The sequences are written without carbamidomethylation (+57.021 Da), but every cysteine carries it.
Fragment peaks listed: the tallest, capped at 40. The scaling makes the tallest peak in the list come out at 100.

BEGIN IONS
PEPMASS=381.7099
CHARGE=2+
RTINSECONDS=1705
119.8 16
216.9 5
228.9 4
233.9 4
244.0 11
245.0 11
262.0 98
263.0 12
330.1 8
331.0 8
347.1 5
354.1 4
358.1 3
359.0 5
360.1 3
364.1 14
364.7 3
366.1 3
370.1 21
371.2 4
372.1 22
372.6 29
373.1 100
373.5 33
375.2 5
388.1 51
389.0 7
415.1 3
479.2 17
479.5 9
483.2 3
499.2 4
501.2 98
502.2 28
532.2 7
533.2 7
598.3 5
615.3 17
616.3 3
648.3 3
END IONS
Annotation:
ion	m/z
y3 +SPK	331.0
y4 +G	388.1
y5 +I	501.2
y6 +N	615.3
b2 +FN	262.0
b3 +I	375.2
y4-H2O	370.1
y5-H2O	483.2
b2-NH3	245.0
b3-NH3	358.1
b4-NH3	415.1
a3	347.1
b2-H2O or y2	244.0
precursor-H2O²⁺	373.1
precursor-NH3²⁺	373.5
y4 iso1	389.0
y5 iso1	502.2
Proposed peptides: {"FNIGSPK": "99%"}
Calculated monoisotopic mass: 761.4072 Da; Explained intensity: 73%; Backbone bonds with an ion: 4 of 6; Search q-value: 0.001; Order not fixed by the main ion series: S5-K7

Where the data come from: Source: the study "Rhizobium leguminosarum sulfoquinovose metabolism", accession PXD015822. Origin (species): Rhizobium cf. leguminosarum. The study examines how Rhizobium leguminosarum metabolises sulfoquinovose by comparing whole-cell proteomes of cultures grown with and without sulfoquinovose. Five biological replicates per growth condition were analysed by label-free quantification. Digestion protease: trypsin. Instrument used: LTQ Orbitrap Elite. Fragmentation used: CID. Fragment masses are of low resolution, good to about 0.5 m/z.